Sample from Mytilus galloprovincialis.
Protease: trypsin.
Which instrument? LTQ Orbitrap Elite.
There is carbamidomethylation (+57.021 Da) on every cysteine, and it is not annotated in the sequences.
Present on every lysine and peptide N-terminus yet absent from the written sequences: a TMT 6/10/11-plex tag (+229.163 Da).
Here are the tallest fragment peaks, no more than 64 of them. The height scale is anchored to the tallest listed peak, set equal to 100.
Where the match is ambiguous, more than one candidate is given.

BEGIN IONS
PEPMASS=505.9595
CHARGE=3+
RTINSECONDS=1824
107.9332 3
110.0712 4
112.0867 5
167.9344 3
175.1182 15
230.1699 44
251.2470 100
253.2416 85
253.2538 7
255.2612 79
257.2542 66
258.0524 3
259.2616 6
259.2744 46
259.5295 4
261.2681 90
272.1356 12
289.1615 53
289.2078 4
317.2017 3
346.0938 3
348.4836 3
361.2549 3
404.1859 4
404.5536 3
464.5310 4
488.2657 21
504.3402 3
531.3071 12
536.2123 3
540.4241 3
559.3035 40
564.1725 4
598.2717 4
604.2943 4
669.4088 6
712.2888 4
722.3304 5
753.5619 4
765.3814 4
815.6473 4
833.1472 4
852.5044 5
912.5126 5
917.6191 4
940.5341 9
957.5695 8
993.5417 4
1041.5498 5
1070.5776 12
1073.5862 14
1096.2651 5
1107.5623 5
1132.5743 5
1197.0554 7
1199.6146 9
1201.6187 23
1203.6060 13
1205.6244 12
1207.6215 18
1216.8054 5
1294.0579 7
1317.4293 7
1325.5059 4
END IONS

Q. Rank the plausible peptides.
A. SGGGAPVKDNR [99%]

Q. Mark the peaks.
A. 112.0867 -> Imm-R-NH3 | 175.1182 -> y1 | 230.1699 -> whole tag | 272.1356 -> y2-NH3 | 289.1615 -> y2 | 289.2078 -> a1 | 317.2017 -> b1 | 404.1859 -> y3 | 488.2657 -> b4 | 531.3071 -> a5 | 559.3035 -> b5 | 940.5341 -> y6-NH3 | 957.5695 -> y6

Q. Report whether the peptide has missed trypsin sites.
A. 1 missed, following K8.

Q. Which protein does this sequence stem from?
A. Uncharacterized protein (MGAL_10B080878, A0A8B6C591), residues 424 to 434.